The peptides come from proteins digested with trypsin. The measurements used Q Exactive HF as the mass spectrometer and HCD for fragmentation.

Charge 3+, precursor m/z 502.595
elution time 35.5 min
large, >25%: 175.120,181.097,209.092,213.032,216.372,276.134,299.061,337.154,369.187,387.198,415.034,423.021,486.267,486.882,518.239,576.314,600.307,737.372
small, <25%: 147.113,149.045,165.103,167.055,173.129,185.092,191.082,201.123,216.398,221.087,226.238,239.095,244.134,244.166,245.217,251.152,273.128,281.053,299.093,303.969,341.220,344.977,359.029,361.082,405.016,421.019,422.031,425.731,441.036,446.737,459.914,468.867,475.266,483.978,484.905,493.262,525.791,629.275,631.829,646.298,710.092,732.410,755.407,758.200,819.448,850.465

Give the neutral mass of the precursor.
Take the m/z, subtract 1.00728, multiply what remains by 3, and you get 1504.763 Da.

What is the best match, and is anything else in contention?
EPQTTVIHNPVDR, secure, 99%

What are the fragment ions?
486.267 → y4
600.307 → y5
737.372 → y6
369.187 → y6^2
209.092 → b2-18
337.154 → b3-18
576.314 → y10^2
175.120 → y1
525.791 → y9^2
425.731 → y7^2
631.829 → y11-17^2
850.465 → y7
475.266 → y8^2

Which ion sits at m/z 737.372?
Peak at m/z 737.372, assigned y6: the last 6 residues (HNPVDR), charge 1+.

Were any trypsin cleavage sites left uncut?
Missed cleavages: none.

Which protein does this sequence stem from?
Calcium/calmodulin-dependent protein kinase type II delta 2 chain (camk2d2, Q6DGS3), residues 349 to 361.